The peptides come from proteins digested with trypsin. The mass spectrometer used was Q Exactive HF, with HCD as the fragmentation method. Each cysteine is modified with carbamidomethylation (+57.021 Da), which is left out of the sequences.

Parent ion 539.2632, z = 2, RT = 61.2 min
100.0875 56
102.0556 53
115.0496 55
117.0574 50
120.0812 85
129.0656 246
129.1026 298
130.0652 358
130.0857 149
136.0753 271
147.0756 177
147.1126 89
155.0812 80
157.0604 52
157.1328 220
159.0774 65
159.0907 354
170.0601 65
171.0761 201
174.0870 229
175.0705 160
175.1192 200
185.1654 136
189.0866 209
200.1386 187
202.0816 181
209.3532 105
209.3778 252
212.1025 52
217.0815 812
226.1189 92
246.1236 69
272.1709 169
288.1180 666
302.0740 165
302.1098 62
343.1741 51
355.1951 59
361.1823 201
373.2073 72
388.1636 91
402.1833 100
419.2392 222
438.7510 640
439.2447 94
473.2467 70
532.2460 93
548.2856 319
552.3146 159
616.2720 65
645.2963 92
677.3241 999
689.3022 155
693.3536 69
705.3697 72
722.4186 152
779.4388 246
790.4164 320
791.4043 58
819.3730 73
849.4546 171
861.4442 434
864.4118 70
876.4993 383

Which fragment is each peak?
175.1192 y1, 272.1709 y2, 419.2392 y3, 548.2856 y4, 677.3241 y5, 861.4442 y7, 217.0815 b2, 288.1180 b3, 189.0866 a2, 102.0556 Imm-E, 120.0812 Imm-F

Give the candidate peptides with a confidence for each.
TDAIEEFPR [99%]